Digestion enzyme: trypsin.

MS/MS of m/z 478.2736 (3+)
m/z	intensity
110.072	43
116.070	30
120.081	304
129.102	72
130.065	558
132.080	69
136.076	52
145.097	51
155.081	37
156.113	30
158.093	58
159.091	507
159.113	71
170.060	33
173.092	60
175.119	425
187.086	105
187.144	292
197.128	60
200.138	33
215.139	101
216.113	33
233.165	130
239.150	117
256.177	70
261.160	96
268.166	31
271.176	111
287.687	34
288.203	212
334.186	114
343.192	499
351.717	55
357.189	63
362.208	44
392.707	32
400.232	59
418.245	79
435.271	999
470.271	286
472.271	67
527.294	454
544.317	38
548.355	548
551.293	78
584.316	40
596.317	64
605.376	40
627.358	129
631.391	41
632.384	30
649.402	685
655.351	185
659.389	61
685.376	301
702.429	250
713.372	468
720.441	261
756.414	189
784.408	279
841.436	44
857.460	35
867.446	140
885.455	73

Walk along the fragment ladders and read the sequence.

Charge 3+ and m/z 478.2736 put the neutral mass of the precursor at 1431.799 Da.

y series from the C-terminal end, starting value H2O + H+ (19.018):
y1 175.119: +156.101 = R
y2 288.203: +113.084 = L/I
y3 435.271: +147.068 = F
y4 548.355: +113.084 = L/I
y5 649.402: +101.047 = T
y6 720.441: +71.039 = A
From the last y ion up to MH+: 712.37 = a gap, left open

b ions: N-terminus first, starting mass one proton (1.007):
b2 256.177: +255.170 = a gap consistent with R + V
b4 470.271: +214.094 = a gap consistent with D + V
b5 527.294: +57.023 = G
b6 713.372: +186.078 = W
b7 784.408: +71.036 = A
b8 885.455: +101.047 = T

Combined: {255.170}{214.094}GWATLFLR. These steps give only the mass of each gap. Each L may be isoleucine.

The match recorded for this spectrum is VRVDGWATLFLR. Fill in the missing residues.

The gap of 255.170 is VR, calculated 255.170.
The gap of 214.094 is VD, calculated 214.095.
The whole peptide comes to 1431.799 Da, against 1431.799 measured.

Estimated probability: 0.99
What each peak is: 120.081 b2-NH3 2+, 145.097 internal AT-CO, 155.081 internal AT-H2O, 158.093 y1-NH3, 159.091 imm. W, 173.092 internal AT, 175.119 y1, 187.144 internal TL-CO, 197.128 internal TL-H2O, 215.139 internal TL, 233.165 internal LF-CO, 239.150 b2-NH3, 256.177 b2, 261.160 internal LF, 271.176 y2-NH3, 288.203 y2, 351.717 y6-H2O 2+, 357.189 b6 2+, 362.208 internal TLF, 392.707 b7 2+, 418.245 y3-NH3, 435.271 y3, 470.271 b4, 472.271 precursor-H2O 3+, 527.294 b5, 548.355 y4, 631.391 y5-H2O, 649.402 y5, 685.376 a6, 702.429 y6-H2O, 713.372 b6, 720.441 y6, 756.414 a7, 784.408 b7, 857.460 a8, 867.446 b8-H2O, 885.455 b8